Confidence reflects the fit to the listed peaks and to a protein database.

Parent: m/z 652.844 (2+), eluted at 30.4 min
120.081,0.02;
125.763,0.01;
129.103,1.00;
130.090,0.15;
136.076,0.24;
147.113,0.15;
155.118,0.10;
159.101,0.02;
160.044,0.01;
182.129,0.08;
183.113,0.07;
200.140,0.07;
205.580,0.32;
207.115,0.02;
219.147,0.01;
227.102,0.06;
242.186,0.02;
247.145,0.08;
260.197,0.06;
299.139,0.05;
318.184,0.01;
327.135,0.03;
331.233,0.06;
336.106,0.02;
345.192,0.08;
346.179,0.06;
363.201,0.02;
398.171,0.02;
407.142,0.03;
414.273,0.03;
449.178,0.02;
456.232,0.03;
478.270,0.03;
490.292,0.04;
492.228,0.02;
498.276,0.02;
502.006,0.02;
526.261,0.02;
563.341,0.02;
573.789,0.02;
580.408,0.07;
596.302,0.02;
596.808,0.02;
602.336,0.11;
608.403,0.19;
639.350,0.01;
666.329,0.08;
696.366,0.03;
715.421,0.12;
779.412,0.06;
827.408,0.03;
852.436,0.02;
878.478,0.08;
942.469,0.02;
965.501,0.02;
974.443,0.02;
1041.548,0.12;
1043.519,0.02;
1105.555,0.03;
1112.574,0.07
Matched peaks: 129.10 -> y1-H2O+ | 136.08 -> Y immonium | 147.11 -> y1+ | 182.13 -> b2-H2O+ | 183.11 -> b2-NH3+ | 200.14 -> b2+ | 242.19 -> y2-H2O+ | 260.20 -> y2+ | 331.23 -> y3+ | 336.11 -> GMM[Oxidation] internal | 345.19 -> b3-H2O+ | 346.18 -> b3-NH3+ | 363.20 -> b3+ | 398.17 -> AYY internal | 407.14 -> GMM[Oxidation]A internal | 478.27 -> y4+ | 526.26 -> b4+ | 639.35 -> b5+ | 666.33 -> y6+ | 696.37 -> b6+ | 779.41 -> y7+ | 827.41 -> b7+ | 878.48 -> y8-CH4SO+ | 942.47 -> y8+ | 974.44 -> b8+ | 1105.56 -> y9+ | 1112.57 -> y10-CH4SO+
Best match: KAYYLGMM[Oxidation]ALK
Chance of being right: 98%
Close rivals: nothing close
Elemental formula: C60H97N13O15S2 | Calculated mass: 1303.6669 Da | Matched intensity: 57% | Backbone bonds with an ion: 9 of 10 | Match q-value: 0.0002 | Protein's organism: Pyrococcus furiosus | Precursor neutral mass: 1303.673 Da

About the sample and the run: The biological material was derived from Pyrococcus furiosus. Recorded for this sample: material: His-tag affinity eluate from cell lysate; genotype: His-tagged rpoD (RNA polymerase subunit D); treatment: pulldown bait: His-tagged RNA polymerase; time: 12 hours growth; medium: half-strength SME with yeast extract, peptone, pyruvate; setting: 95 °C, anaerobic. The peptides come from proteins digested with trypsin. The spectra were recorded on Q Exactive HF.